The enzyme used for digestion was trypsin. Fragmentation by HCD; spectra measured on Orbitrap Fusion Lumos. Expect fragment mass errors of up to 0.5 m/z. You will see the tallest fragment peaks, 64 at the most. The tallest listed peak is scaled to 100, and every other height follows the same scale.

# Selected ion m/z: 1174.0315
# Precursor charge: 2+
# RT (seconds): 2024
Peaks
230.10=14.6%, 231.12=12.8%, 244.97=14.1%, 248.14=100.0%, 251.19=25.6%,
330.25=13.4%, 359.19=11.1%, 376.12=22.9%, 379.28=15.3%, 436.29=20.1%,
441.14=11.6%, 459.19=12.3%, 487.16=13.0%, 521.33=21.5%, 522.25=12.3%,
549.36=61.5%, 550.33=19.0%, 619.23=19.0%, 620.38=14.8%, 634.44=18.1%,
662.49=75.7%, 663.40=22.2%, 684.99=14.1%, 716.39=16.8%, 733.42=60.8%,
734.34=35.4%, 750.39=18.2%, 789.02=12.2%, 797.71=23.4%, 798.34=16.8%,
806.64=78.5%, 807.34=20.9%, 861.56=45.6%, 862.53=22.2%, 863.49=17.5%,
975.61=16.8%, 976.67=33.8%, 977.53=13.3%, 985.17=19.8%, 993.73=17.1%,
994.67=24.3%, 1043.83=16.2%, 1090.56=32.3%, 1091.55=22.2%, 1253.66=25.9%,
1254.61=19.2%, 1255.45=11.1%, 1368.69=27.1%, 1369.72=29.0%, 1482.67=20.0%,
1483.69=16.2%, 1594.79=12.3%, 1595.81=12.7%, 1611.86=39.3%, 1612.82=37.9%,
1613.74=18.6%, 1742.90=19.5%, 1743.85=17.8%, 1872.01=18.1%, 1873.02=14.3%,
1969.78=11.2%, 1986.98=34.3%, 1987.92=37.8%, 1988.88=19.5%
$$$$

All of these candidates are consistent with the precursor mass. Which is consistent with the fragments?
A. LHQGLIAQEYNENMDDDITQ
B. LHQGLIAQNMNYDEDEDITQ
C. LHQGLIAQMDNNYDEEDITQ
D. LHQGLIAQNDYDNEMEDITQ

Choice D, LHQGLIAQNDYDNEMEDITQ.

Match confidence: 0.99
Interpreted peaks: y2 at 248.14; b2 at 251.19; b3 at 379.28; b4 at 436.29; b5 at 549.36; b6 at 662.49; b7 at 733.42; b8 at 861.56; b9 at 975.61; b10 at 1090.56; b11 at 1253.66; b12 at 1368.69; b12++ at 684.99; b13 at 1482.67; b14 at 1611.86; b14++ at 806.64; b15 at 1742.90; b17 at 1986.98; y2-H2O at 230.10; y4-NH3 at 459.19; b7-NH3 at 716.39; b14-NH3 at 1594.79; b17-NH3 at 1969.78; a5 at 521.33; a6 at 634.44; b5 iso1 at 550.33; b6 iso1 at 663.40; b7 iso1 at 734.34; b8 iso1 at 862.53; b10 iso1 at 1091.55; b11 iso1 at 1254.61; b12 iso1 at 1369.72; b13 iso1 at 1483.69; b14-NH3 iso1 at 1595.81; b14 iso1 at 1612.82; b15 iso1 at 1743.85; b17 iso1 at 1987.92